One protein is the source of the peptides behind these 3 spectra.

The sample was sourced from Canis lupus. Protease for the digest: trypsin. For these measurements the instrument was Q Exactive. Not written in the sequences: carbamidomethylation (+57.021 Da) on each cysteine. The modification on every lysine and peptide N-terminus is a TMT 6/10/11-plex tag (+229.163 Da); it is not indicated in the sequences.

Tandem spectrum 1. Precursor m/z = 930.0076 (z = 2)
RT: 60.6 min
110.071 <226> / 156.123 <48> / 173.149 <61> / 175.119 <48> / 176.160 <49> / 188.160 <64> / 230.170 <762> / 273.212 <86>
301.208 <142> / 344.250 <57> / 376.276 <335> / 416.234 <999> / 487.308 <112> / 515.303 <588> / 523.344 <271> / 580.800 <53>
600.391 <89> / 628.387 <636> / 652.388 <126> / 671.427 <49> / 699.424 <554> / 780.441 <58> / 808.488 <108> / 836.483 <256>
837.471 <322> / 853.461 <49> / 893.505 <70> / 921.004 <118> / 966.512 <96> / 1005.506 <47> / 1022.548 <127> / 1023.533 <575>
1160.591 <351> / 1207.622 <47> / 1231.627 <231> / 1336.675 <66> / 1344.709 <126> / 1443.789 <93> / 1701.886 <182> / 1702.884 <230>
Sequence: ADVLAHGEGQEFK
ID confidence: almost certain, 99%
Explained peaks: 110.071 -> imm. H | 230.170 -> cleaved tag | 273.212 -> a_1 | 301.208 -> b_1 | 376.276 -> y_1 | 416.234 -> b_2 | 487.308 -> a_3 | 515.303 -> b_3 | 523.344 -> y_2 | 580.800 -> y_8++ | 600.391 -> a_4 | 628.387 -> b_4 | 652.388 -> y_3 | 671.427 -> a_5 | 699.424 -> b_5 | 780.441 -> y_4 | 808.488 -> a_6 | 836.483 -> b_6 | 837.471 -> y_5 | 893.505 -> b_7 | 921.004 -> precursor-H2O++ | 966.512 -> y_6 | 1022.548 -> b_8 | 1023.533 -> y_7 | 1160.591 -> y_8 | 1207.622 -> b_10 | 1231.627 -> y_9 | 1336.675 -> b_11 | 1344.709 -> y_10 | 1443.789 -> y_11

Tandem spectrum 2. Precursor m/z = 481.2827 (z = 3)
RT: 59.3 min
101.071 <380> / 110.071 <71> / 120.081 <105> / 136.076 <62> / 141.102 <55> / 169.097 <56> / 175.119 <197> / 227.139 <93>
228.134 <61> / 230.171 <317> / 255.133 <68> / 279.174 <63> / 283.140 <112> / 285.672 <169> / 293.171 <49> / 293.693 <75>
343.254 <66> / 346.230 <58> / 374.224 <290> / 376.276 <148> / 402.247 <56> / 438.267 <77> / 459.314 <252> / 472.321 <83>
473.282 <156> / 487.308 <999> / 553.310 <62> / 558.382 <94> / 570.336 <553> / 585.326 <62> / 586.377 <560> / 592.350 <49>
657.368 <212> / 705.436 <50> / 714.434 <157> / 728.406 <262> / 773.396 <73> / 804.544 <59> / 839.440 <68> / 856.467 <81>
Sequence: GSLVQASPANLR
ID confidence: almost certain, 99%
Explained peaks: 101.071 -> imm. Q | 141.102 -> PA-CO internal | 169.097 -> PA internal | 175.119 -> y_1 | 228.134 -> VQ internal | 230.171 -> cleaved tag | 283.140 -> PAN internal | 285.672 -> y_5++ | 346.230 -> a_2 | 374.224 -> b_2 | 402.247 -> y_3 | 459.314 -> a_3 | 473.282 -> y_4 | 487.308 -> b_3 | 553.310 -> y_5-NH3 | 558.382 -> a_4 | 570.336 -> y_5 | 586.377 -> b_4 | 657.368 -> y_6 | 714.434 -> b_5 | 728.406 -> y_7 | 839.440 -> y_8-NH3 | 856.467 -> y_8

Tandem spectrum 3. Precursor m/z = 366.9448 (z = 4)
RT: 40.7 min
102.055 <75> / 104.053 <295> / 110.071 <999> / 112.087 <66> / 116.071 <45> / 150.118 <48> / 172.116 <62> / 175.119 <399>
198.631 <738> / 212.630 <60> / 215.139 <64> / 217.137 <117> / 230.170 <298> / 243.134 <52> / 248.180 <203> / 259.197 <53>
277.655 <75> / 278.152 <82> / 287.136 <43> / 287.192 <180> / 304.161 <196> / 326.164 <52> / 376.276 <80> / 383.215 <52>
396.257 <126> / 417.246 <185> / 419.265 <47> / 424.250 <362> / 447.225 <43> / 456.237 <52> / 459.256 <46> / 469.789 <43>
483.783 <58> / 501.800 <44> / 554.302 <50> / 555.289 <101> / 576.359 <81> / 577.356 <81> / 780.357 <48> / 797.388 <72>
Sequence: GHMLENHIER
ID confidence: almost certain, 99%
Explained peaks: 102.055 -> imm. E | 104.053 -> imm. M | 110.071 -> imm. H | 112.087 -> imm. R-NH3 | 175.119 -> y_1 | 212.630 -> b_2++ | 215.139 -> LE-CO internal | 230.170 -> cleaved tag | 243.134 -> LE internal | 259.197 -> a_1 | 277.655 -> y_4++ | 278.152 -> b_3++ | 287.136 -> y_2-NH3 | 287.192 -> b_1 | 304.161 -> y_2 | 326.164 -> y_5-NH3++ | 396.257 -> a_2 | 417.246 -> y_3 | 424.250 -> b_2 | 447.225 -> b_6-H2O++ | 456.237 -> b_6++ | 554.302 -> y_4 | 555.289 -> b_3 | 780.357 -> y_6-NH3 | 797.388 -> y_6

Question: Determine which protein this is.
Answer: Inter-alpha-trypsin inhibitor heavy chain H1 (ITIH1, A0A8I3Q1V1).

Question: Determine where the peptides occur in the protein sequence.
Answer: GSLVQASPANLR (341-352), ADVLAHGEGQEFK (524-536), GHMLENHIER (554-563).

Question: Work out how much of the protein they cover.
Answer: Sequence coverage: 35/910 residues, 4%.